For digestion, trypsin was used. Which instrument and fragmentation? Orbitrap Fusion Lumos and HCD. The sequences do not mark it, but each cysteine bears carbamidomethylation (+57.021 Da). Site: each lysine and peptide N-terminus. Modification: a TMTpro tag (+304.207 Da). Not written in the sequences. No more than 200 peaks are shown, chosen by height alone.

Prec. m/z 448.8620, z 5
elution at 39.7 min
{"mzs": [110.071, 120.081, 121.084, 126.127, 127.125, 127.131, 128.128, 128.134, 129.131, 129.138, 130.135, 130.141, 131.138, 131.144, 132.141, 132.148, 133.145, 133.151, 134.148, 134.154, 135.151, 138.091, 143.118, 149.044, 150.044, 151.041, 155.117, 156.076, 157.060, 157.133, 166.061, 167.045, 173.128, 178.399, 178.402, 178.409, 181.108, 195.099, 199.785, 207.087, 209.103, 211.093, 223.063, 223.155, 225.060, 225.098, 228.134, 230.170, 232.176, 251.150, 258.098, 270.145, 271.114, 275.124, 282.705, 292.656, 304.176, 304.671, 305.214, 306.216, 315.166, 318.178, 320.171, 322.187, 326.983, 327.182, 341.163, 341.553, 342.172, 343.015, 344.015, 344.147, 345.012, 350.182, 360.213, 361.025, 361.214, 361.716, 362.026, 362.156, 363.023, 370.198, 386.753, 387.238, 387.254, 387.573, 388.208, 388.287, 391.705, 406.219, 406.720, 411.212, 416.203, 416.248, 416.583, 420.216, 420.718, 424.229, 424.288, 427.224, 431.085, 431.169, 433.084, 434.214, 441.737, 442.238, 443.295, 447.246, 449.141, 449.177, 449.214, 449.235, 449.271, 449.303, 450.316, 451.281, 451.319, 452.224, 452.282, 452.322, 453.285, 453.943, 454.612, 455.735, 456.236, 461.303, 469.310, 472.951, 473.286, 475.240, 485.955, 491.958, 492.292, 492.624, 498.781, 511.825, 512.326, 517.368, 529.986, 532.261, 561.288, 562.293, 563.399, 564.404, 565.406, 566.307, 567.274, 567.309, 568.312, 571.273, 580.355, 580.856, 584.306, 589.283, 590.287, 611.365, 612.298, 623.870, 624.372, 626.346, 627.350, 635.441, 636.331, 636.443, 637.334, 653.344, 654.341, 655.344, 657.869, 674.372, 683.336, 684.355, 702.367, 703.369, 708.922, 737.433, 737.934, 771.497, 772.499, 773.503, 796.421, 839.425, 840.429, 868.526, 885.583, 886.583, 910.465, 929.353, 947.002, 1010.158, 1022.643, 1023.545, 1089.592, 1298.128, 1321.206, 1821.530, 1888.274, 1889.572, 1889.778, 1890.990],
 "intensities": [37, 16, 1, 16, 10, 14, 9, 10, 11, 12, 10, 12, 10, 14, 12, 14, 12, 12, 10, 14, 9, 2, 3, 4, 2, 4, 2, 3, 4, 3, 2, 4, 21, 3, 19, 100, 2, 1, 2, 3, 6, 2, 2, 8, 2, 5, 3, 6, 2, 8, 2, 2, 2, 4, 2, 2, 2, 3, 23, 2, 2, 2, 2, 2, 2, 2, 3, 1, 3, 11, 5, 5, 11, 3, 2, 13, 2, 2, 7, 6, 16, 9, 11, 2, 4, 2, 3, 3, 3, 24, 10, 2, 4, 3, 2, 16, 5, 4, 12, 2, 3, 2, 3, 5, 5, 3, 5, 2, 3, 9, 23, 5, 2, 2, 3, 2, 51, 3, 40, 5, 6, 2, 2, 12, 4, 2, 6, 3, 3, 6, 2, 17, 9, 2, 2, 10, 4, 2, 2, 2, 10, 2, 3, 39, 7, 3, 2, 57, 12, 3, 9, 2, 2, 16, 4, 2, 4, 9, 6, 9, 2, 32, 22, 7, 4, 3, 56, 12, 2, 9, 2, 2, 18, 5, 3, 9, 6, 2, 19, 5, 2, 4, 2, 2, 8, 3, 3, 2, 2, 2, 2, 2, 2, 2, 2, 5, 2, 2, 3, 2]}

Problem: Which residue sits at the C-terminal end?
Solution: That is lysine (K).

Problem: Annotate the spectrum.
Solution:
451.319  y1+
564.404  y2+
282.705  y2++
635.441  y3+
772.499  y4+
386.753  y4++
885.583  y5+
443.295  y5++
1022.643  y6+
511.825  y6++
341.553  y6+++
580.355  y7++
387.238  y7+++
623.870  y8++
416.248  y8+++
453.943  y9+++
708.922  y10++
472.951  y10+++
737.433  y11++
491.958  y11+++
452.282  b1+
567.309  b2+
654.341  b3+
636.331  b3-H2O+
424.288  a1+
626.346  a3+
181.108  int. HA-CO
207.087  int. SH-H2O
209.103  int. HA
223.155  int. HI-CO
225.098  int. SH
228.134  int. IGG
251.150  int. HI
275.124  int. HH
315.166  int. SIGG
322.187  int. IHA
344.147  int. SHH-H2O
362.156  int. SHH
388.208  int. HHI
475.240  int. LSHH
110.071  immonium H
120.081  immonium F
305.214  whole tag
126.127  reporter ion
127.125  reporter ion
127.131  reporter ion
128.128  reporter ion
128.134  reporter ion
129.131  reporter ion
129.138  reporter ion
130.135  reporter ion
130.141  reporter ion
131.138  reporter ion
131.144  reporter ion
132.141  reporter ion
132.148  reporter ion
133.145  reporter ion
133.151  reporter ion
134.148  reporter ion
134.154  reporter ion
135.151  reporter ion
121.084  immonium F isotope
306.216  whole tag isotope
387.254  y4++ isotope
387.573  y7+++ isotope
416.583  y8+++ isotope
452.322  y1+ isotope
453.285  b1+ isotope
473.286  y10+++ isotope
492.292  y11+++ isotope
492.624  y11+++ 2nd isotope
512.326  y6++ isotope
565.406  y2+ isotope
568.312  b2+ isotope
580.856  y7++ isotope
624.372  y8++ isotope
627.350  a3+ isotope
636.443  y3+ isotope
637.334  b3-H2O+ isotope
655.344  b3+ isotope
737.934  y11++ isotope
773.503  y4+ isotope
886.583  y5+ isotope

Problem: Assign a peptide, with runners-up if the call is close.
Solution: FDSIGGLSHHIHALK - 99%

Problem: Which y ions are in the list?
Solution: y1, y2, y3, y4, y5, y6, y7, y8, y9, y10 and y11.

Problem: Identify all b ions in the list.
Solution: b1, b2 and b3.

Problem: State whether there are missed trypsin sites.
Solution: Missed cleavages: none.

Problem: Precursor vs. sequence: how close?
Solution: Taking 448.8617 as the calculated m/z, the error equals +0.6 ppm.